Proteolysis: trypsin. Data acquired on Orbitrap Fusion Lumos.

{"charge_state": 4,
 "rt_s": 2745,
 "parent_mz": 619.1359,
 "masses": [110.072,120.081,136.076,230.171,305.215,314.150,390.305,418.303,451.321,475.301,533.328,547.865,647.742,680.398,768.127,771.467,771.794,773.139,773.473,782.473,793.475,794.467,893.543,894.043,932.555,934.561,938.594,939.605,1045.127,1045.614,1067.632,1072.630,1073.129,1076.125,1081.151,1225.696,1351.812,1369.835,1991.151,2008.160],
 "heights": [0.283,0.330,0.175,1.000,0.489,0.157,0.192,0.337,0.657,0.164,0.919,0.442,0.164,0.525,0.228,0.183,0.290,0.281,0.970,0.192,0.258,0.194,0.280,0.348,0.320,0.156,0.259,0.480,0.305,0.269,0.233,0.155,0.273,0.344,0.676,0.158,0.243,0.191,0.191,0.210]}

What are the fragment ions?
y1 at 451.321 | y4 2+ at 547.865 | y11 3+ at 647.742 | b1 at 418.303 | b2 at 533.328 | b3 at 680.398 | b4 at 793.475 | b5 2+ at 475.301 | b5-NH3 at 932.555 | a1 at 390.305 | immonium F at 120.081 | whole tag at 305.215

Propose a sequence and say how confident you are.
  (+304.21)-LDFLRPFSVPNK(+304.21)K(+304.21) (0.99)

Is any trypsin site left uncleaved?
No cut occurred after K12, so the count is 1.

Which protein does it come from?
Proteasome subunit beta type-7 (Psmb7, P70195), residues 226 to 238.